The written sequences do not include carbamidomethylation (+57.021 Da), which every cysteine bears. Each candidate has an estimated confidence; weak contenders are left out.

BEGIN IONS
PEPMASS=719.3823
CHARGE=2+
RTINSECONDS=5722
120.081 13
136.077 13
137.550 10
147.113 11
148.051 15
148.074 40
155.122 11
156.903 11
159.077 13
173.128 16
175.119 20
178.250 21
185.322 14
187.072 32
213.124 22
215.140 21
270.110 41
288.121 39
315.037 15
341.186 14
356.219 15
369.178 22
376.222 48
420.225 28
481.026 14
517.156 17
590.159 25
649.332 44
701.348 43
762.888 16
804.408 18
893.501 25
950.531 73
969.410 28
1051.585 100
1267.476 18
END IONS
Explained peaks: 147.113 is y1 | 159.077 is a2 | 187.072 is b2 | 215.140 is int(TI) | 270.110 is b3-H2O | 288.121 is b3 | 369.178 is b4-H2O | 376.222 is y3 | 893.501 is y7 | 950.531 is y8 | 1051.585 is y9
Proposed peptides:
- GETVTGTIW(+3.99)ITQK, probability 85%
Mods: oxidation to kynurenine on W9
Elemental formula: C63H104N16O22
Theoretical neutral mass: 1436.7511 Da
Precursor mass error: -0.7 ppm
Explained intensity: 46%
Bond coverage: 7 of 12
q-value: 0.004
Protein: Superoxide dismutase [Cu-Zn] (sod-1, P34697)
Residues: 33-45
Organism: Caenorhabditis elegans
Measured neutral mass: 1436.750 Da

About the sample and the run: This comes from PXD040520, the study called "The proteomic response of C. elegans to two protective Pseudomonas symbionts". The sample material stems from Caenorhabditis elegans. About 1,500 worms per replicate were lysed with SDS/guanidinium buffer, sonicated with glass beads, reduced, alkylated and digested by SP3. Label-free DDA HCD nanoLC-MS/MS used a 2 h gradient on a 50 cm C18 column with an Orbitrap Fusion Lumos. Recorded for this sample: material: whole body; genotype: wild type; treatment: Escherichia coli OP50 (control); time: 12 h post L4 (young adult); medium: peptone-free medium plates. Digested with trypsin. Measured on Orbitrap Fusion Lumos (HCD).